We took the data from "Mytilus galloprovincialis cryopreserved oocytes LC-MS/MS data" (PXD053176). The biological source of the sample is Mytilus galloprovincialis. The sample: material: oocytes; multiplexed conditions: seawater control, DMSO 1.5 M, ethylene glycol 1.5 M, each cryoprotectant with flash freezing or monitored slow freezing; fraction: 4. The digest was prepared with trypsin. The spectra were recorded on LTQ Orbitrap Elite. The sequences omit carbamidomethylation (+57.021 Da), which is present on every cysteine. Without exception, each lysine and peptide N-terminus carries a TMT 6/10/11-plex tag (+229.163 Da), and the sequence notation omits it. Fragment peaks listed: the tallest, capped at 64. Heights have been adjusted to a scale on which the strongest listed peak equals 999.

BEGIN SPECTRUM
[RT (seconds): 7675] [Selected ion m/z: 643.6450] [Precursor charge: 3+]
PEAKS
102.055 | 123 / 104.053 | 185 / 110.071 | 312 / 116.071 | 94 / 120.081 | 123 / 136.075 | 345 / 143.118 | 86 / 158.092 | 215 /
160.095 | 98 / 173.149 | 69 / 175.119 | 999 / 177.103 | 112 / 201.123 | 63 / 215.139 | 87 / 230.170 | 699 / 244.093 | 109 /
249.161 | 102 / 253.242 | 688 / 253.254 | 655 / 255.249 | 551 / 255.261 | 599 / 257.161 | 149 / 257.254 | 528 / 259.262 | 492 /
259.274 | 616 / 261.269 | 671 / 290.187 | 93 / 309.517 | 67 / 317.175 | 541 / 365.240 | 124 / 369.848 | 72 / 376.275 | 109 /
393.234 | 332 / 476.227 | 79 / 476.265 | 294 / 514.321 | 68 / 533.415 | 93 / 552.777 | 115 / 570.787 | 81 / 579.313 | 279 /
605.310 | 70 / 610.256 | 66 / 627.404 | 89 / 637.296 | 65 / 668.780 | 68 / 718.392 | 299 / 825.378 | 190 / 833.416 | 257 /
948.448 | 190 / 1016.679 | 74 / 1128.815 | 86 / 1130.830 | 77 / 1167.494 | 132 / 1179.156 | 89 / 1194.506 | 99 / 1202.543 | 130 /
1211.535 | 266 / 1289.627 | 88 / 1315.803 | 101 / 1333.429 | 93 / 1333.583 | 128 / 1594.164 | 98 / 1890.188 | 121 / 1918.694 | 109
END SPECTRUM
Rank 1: YWMDRDDLEMAVR
Est. probability: 99%
Modifications: only the fixed ones; Elemental formula: C81[13C]4H130N21[15N]O25S2; Monoisotopic mass: 1927.9123 Da; Mass error: +0.4 ppm; Taxon: Mytilus galloprovincialis
Ions assigned:
175.119,y1
476.265,y4
605.310,y5
718.392,y6
833.416,y7
948.448,y8
552.777,y9 2+
393.234,b1
579.313,b2
825.378,b4
1211.535,b7
158.092,y1-NH3
257.161,y2-NH3
1202.543,y10-NH3
1333.583,y11-NH3
1194.506,b7-NH3
365.240,a1
102.055,immonium E
104.053,immonium M
136.075,immonium Y
230.170,intact tag